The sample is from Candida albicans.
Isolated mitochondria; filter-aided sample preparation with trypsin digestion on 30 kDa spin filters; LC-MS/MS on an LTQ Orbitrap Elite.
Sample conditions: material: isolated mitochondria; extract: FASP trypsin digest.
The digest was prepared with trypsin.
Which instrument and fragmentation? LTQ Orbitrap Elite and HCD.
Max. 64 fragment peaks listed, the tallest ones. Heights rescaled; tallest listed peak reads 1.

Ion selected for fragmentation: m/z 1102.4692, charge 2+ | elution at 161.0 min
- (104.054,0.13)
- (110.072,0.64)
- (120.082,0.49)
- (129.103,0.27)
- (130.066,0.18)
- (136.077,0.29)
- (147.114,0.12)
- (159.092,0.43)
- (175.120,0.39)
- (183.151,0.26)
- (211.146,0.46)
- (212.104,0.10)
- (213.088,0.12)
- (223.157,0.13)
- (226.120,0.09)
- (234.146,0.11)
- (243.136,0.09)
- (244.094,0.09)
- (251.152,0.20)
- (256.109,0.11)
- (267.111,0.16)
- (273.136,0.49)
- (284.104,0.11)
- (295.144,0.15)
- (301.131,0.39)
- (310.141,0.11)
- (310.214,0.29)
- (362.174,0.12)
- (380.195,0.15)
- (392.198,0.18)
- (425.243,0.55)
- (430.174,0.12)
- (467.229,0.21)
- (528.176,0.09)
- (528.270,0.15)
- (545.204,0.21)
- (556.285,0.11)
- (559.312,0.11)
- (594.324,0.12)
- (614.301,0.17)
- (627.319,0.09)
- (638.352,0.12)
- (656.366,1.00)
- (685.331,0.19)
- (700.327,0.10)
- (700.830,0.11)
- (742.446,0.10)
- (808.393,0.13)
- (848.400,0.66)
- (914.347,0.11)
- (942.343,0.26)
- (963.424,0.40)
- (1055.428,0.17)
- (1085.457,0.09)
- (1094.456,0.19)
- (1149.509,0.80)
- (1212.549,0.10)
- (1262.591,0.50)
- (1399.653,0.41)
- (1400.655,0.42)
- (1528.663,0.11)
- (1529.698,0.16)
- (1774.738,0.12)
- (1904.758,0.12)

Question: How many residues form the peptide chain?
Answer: The peptide has 16 residues.

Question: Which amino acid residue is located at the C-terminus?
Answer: Residue: arginine (R).

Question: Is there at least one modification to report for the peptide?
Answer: No, none to report.

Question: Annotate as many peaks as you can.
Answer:
175.120  y1 +R
467.229  y3 +YE
614.301  y4 +F
685.331  y5 +A
848.400  y6 +Y
963.424  y7 +D
1149.509  y8 +W
1262.591  y9 +L
1399.653  y10 +H
700.327  y10^2
1774.738  y13 +DME
301.131  b2 +NW
430.174  b3 +E
545.204  b4 +D
942.343  b7 +MEH
1055.428  b8 +L
284.104  b2-NH3
528.176  b4-NH3
273.136  a2
914.347  a7
223.157  internal HL-CO
251.152  internal HL
267.111  internal EH
380.195  internal EHL
104.054  imm. M
110.072  imm. H
120.082  imm. F
136.077  imm. Y
159.092  imm. W
700.830  y10^2 isotope
1400.655  y10 isotope

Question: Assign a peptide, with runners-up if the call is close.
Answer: NWEDMEHLWDYAFYER (prob. 99%)

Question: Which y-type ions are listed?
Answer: y1, y3, y4, y5, y6, y7, y8, y9, y10 and y13.

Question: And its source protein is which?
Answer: Actin-related protein 2 (ARP2, A0A1D8PTX1), residues 81 to 96.